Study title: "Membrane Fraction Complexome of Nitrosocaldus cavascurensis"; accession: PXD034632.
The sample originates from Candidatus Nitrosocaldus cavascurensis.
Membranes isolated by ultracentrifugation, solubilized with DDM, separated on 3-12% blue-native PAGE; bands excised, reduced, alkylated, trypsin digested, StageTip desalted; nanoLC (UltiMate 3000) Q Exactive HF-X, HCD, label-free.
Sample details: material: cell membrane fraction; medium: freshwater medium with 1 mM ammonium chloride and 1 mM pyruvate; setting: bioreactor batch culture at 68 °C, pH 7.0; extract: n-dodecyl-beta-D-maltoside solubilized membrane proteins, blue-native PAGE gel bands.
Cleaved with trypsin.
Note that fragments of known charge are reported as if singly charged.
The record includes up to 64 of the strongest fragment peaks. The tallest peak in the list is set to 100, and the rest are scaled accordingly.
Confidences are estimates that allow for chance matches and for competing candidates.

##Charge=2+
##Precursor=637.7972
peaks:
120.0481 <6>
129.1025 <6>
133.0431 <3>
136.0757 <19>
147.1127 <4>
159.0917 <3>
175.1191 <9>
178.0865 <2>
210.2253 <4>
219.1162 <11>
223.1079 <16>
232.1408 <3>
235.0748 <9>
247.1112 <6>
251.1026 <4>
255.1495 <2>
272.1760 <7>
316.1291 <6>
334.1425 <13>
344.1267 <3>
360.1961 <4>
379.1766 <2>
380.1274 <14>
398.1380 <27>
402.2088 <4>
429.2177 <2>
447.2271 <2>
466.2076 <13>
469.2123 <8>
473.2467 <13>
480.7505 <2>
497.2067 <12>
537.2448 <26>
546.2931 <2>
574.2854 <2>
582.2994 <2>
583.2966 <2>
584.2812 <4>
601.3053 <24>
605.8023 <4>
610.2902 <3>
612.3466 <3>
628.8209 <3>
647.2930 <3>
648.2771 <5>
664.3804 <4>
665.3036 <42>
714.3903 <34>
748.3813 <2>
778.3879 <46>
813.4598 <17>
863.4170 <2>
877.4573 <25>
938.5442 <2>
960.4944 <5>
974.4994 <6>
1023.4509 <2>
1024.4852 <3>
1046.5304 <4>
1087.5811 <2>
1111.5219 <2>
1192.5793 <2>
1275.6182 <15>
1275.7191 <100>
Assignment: YSM[+15.9949]VLQASM[+15.9949]GR
Est. probability: 99%
Next best: nothing close
Modifications: oxidation on M3 and oxidation on M9 | Elemental formula: C52H87N15O18S2 | Theoretical neutral mass: 1273.5795 Da | Error: +0.3 ppm | Bond coverage: 10 of 10 | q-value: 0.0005 | From protein: Adenosylcobinamide-GDP ribazoletransferase (cobS, A0A2K5ANY7) | Order taken from the database: none
Interpreted peaks:
m/z 778.3879: y7
m/z 665.3036: y6
m/z 714.3903: y7-64
m/z 398.1380: b3
m/z 537.2448: y5
m/z 877.4573: y8
m/z 601.3053: y6-64
m/z 136.0757: imm(Y)
m/z 813.4598: y8-64
m/z 223.1079: a2
m/z 380.1274: b3-18
m/z 466.2076: y4
m/z 473.2467: y5-64
m/z 334.1425: b3-64
m/z 497.2067: b4
m/z 219.1162: internal M[+15.9949]V-28
m/z 235.0748: internal SM[+15.9949]
m/z 175.1191: y1
m/z 469.2123: a4
m/z 247.1112: internal M[+15.9949]V
m/z 960.4944: y9-64
m/z 648.2771: y6-17
m/z 360.1961: internal M[+15.9949]VL
m/z 402.2088: y4-64
m/z 251.1026: b2
m/z 605.8023: precursor-64^2
m/z 610.2902: b5
m/z 232.1408: y2
m/z 647.2930: y6-18
m/z 1024.4852: y9
m/z 379.1766: y3
m/z 546.2931: b5-64
m/z 447.2271: internal SM[+15.9949]VL
m/z 1111.5219: y10
m/z 582.2994: a5